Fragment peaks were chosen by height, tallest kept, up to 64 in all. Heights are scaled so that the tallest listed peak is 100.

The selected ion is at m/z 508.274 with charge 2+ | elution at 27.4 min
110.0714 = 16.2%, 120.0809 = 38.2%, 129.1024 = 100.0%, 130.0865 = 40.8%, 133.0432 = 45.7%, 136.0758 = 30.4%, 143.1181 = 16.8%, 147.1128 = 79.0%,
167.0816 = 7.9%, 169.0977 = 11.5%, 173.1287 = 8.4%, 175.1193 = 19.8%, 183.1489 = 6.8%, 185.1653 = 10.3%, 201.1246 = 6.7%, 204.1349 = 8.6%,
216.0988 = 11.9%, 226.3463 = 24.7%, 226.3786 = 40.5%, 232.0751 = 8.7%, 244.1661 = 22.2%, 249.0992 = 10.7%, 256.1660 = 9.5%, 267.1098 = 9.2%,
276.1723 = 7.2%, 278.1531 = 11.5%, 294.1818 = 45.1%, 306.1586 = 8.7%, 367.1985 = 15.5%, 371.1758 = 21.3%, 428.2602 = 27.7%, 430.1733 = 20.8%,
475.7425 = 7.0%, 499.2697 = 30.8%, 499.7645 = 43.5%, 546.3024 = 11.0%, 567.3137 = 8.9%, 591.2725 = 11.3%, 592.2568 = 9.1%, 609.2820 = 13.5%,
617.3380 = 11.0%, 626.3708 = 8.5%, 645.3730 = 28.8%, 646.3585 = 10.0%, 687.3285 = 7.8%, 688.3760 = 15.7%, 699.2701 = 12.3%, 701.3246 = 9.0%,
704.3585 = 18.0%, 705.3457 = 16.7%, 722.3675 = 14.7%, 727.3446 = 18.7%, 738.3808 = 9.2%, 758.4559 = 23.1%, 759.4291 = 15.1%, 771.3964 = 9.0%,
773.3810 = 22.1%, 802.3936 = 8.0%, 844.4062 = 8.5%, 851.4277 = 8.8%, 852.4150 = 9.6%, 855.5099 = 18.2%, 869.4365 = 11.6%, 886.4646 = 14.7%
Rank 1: C[+57.0215]PLHTIFK, very high, 99%
Molecular formula: C47H74N12O11S
Monoisotopic mass: 1014.5321 Da
Protein match: 6-phosphofructo-2-kinase/fructose-2,6-bisphosphatase 2 (PFKFB2, O60825)
Position in protein: 415-422
Measured neutral mass: 1014.533 Da
Marked peaks:
imm. H	110.0714
imm. F	120.0809
y(1)-H2O	129.1024
y(1)-NH3	130.0865
a(1)	133.0432
y(1)	147.1128
y(2)-H2O	276.1723
y(2)	294.1818
b(3)	371.1758
y(7)(2+)	428.2602
parent-H2O(2+)	499.2697
parent-NH3(2+)	499.7645
b(5)-H2O	591.2725
b(5)	609.2820
y(5)	645.3730
b(6)-H2O	704.3585
b(6)	722.3675
y(6)	758.4559
b(7)-H2O	851.4277
y(7)	855.5099
b(7)	869.4365

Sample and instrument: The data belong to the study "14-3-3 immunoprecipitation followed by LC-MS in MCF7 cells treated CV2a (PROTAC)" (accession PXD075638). The sample is from Homo sapiens. Experimental condition: strain: MCF7; material: cells; extract: pan-14-3-3 immunoprecipitation. The protease here was trypsin. The mass spectrometer used was Orbitrap Exploris 480, with HCD as the fragmentation method.